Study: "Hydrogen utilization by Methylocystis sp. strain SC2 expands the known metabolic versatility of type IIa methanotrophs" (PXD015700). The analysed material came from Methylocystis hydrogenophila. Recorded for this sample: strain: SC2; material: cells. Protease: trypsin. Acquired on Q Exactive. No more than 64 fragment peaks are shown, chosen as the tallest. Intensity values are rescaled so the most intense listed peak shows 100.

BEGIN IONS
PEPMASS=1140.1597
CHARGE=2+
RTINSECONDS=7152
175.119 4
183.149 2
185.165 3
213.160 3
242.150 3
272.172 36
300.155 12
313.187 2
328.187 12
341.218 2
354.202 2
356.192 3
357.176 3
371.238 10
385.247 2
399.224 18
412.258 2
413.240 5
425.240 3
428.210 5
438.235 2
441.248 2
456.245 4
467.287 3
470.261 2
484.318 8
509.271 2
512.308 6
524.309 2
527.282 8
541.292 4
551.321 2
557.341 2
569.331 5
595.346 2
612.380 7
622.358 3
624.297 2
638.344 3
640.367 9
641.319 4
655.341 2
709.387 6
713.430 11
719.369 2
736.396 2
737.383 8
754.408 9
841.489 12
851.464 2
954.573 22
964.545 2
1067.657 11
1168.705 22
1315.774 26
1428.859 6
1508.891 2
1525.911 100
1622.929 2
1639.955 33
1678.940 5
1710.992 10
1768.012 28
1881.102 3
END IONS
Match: VLDALGANPIFTILQTQLVPR, 99%
Modified residues: none
Chemical formula: C105H175N27O29
Calculated mass: 2278.3049 Da
Precursor mass error: -0.0 ppm
Explained intensity: 85%
Bond coverage: 18 of 20
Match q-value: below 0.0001
Source protein: Coenzyme PQQ synthesis protein B (pqqB, A0ABX6ELL0)
Order taken from the database: V1-L2, Q17-L18
Explained peaks: {"175.119": "y1", "185.165": "a2", "213.160": "b2", "242.150": "internal LQ", "272.172": "y2", "300.155": "internal LDA", "313.187": "internal ALGA", "328.187": "b3", "341.218": "internal QLV", "356.192": "internal LGAN", "357.176": "internal DALG", "371.238": "y3", "399.224": "b4", "413.240": "internal LDAL", "512.308": "b5", "551.321": "b6-H2O", "569.331": "b6", "612.380": "y5", "622.358": "b7-H2O", "640.367": "b7", "713.430": "y6", "736.396": "b8-H2O", "737.383": "b8-NH3", "754.408": "b8", "841.489": "y7", "851.464": "b9", "954.573": "y8", "964.545": "b10", "1067.657": "y9", "1168.705": "y10", "1315.774": "y11", "1428.859": "y12", "1508.891": "y13-NH3", "1525.911": "y13", "1622.929": "y14-NH3", "1639.955": "y14", "1710.992": "y15", "1768.012": "y16", "1881.102": "y17"}